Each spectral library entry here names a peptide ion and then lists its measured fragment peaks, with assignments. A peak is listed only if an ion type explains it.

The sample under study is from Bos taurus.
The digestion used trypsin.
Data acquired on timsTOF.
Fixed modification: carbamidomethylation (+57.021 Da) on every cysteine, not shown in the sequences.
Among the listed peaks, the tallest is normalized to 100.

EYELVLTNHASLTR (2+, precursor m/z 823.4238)
(293.111 7) = b2
(404.144 4) = b3-H2O
(422.151 25) = b3
(476.280 6) = y4
(507.239 2) = a4
(535.236 15) = b4
(547.308 6) = y10-H2O++
(612.852 5) = y11++
(613.348 6) = y11++ isotope
(634.303 10) = b5
(668.860 3) = y12-NH3++
(669.357 3) = y12-NH3++ isotope
(747.389 4) = b6
(749.900 2) = y13-H2O++
(798.413 16) = y7
(848.433 5) = b7
(899.459 24) = y8
(1012.543 37) = y9
(1111.610 33) = y10
(1353.749 2) = y12
(1645.841 100) = precursor
Match confidence: 99%

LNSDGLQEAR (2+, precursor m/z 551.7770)
(246.160 4) = y2
(298.138 4) = b3-NH3
(375.200 7) = y3
(470.187 7) = b5-NH3
(486.230 8) = y4-NH3
(487.214 9) = b5
(503.254 53) = y4
(543.269 8) = precursor-NH3++
(616.339 22) = y5
(673.360 86) = y6
(788.383 36) = y7
(857.400 5) = b8
(875.420 100) = y8
(972.438 24) = y9-NH3
(989.458 53) = y9
Match confidence: 99%

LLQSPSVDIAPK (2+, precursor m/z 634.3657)
(242.149 13) = int LQ
(244.166 10) = y2
(315.203 9) = y3
(355.229 31) = b3
(413.734 9) = y8++
(415.215 5) = int SVDI
(428.281 9) = y4
(442.272 7) = b4
(512.779 9) = y10-NH3++
(543.311 22) = y5
(583.302 18) = int PSVDIA
(642.376 13) = y6
(729.410 23) = y7
(826.463 100) = y8
(913.496 67) = y9
(953.512 5) = b9
(1024.520 22) = y10-NH3
(1041.553 49) = y10
(1154.623 5) = y11
Match confidence: 99%

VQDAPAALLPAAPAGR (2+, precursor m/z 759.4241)
(343.158 10) = b3
(353.216 5) = int PAAL
(383.198 3) = y4-NH3
(386.200 8) = a4
(400.230 12) = y4
(414.198 19) = b4
(466.302 7) = int PAALL
(564.275 7) = b6-H2O
(639.354 100) = y7
(653.321 13) = b7
(752.439 20) = y8
(766.409 15) = b8
(865.523 30) = y9
(879.485 21) = b9
(936.553 18) = y10
(1007.591 5) = y11
(1087.626 6) = y12-NH3
(1104.648 79) = y12
(1118.621 3) = b12
(1290.707 17) = y14
Match confidence: 99%